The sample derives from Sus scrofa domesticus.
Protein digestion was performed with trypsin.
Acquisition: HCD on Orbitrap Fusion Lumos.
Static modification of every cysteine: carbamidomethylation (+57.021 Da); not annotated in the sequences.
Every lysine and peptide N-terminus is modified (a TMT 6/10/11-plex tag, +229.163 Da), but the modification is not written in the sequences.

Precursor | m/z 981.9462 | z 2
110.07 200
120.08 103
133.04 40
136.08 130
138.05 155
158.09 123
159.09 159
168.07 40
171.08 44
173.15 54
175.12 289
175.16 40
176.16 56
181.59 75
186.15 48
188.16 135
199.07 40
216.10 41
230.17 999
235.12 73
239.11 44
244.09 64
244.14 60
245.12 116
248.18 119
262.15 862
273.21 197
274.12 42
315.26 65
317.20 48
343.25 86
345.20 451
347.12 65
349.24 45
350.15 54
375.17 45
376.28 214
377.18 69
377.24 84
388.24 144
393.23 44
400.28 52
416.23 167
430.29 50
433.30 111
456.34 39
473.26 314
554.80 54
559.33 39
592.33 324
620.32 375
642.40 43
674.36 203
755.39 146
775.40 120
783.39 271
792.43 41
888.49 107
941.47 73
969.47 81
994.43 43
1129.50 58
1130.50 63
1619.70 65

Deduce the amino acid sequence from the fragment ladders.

The neutral mass of the precursor (m/z 981.9462, 2+) is 1961.878 Da.

y series | from C-terminus | start H2O + H+ (19.018):
y1 175.12: +156.10 = R
y2 262.15: +87.03 = S
y3 377.18: +115.03 = D
y ion 994.43: +617.25 = an unread stretch
Last y ion to whole peptide (MH+): 968.46 = an unread stretch

From a start of one proton (1.007), the b ions read from the N-terminal end:
b1 345.20: +344.19 = D with the terminal +229.16
b2 416.23: +71.03 = A
b3 473.26: +57.03 = G
b4 620.32: +147.06 = F
b5 783.39: +163.07 = Y
b6 969.47: +186.08 = W
b7 1129.50: +160.03 = C(+57.02)

Across the two ladders, b 1129.50 to the complement of y 377.18: 457.21 = an unread stretch

From these steps alone: DAGFYWC(457.21 Da)DSR.

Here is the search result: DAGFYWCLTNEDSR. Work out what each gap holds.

The gap of 457.21 is LTNE, calculated 457.217.
The whole peptide comes to 1961.878 Da, against 1961.878 measured.

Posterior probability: 99%
Annotation: 120.08 [imm F]; 133.04 [imm C(cam)]; 136.08 [imm Y]; 158.09 [y1-NH3]; 159.09 [imm W]; 175.12 [y1]; 216.10 [int(TN)]; 230.17 [cleaved tag]; 244.09 [int(NE)]; 244.14 [y2-H2O]; 245.12 [y2-NH3]; 262.15 [y2]; 274.12 [int(CL)]; 317.20 [a1]; 345.20 [b1]; 347.12 [int(WC)]; 350.15 [int(YW)]; 375.17 [int(CLT)]; 377.18 [y3]; 388.24 [a2]; 416.23 [b2]; 473.26 [b3]; 592.33 [a4]; 620.32 [b4]; 755.39 [a5]; 783.39 [b5]; 941.47 [a6]; 969.47 [b6]; 994.43 [y8]; 1129.50 [b7]; 1130.50 [b7 13C]